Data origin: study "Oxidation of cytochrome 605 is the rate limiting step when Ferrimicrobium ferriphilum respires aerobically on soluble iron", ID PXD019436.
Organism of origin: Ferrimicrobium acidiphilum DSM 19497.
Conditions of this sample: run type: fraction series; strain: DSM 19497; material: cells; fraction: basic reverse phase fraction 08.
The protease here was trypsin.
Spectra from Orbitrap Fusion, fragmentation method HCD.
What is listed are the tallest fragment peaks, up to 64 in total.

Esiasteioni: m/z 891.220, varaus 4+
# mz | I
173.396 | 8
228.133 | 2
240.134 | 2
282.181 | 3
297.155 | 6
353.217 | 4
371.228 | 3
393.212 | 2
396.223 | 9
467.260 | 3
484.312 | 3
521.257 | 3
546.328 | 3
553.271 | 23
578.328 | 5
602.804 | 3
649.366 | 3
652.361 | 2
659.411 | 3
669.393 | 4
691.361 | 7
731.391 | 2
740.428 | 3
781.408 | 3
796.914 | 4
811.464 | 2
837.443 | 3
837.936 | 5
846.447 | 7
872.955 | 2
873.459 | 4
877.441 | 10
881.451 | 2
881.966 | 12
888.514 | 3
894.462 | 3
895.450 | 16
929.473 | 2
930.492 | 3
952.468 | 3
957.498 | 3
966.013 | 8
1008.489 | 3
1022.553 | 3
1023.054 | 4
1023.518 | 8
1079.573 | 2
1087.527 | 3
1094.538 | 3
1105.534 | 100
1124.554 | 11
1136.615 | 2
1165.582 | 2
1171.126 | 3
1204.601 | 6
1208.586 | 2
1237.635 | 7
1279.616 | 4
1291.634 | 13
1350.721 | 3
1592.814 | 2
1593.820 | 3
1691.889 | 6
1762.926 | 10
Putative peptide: AVSLLNAAAGNGIAHTMVAPALNLSVPMWGLSGTEK, 99%
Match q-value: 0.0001 | Stretches of unproven order: A1-L4, N6-A7, G10-T16, G30-L31, S32-K36
Fragment assignments: 1105.53 y10 | 553.27 y10++ | 1291.63 y12 | 881.97 b19++ | 1762.93 b19 | 877.44 y8 | 396.22 internal PALN | 966.01 b21++ | 691.36 y7 | 846.45 b18++ | 1691.89 b18 | 1204.60 y11 | 837.94 b18-NH3++ | 353.22 b4-H2O | 1023.05 b22++ iso1 | 669.39 b7 | 873.46 b19-NH3++ | 796.91 b17++ | 484.31 b5 | 740.43 b8 | 1022.55 b22++ | 521.26 y5 | 837.44 b18-H2O++ | 1171.13 b25-NH3++ | 930.49 b20++ | 602.80 y11++ | 1087.53 y10-H2O | 282.18 internal PAL | 1008.49 y9 | 1593.82 b17 iso1 | 957.50 b21-NH3++ | 371.23 b4 | 731.39 b16++ | 872.96 b19-H2O++ | 811.46 b9 | 1079.57 b23++ | 228.13 internal LN | 240.13 b3-H2O | 1592.81 b17 | 652.36 b7-NH3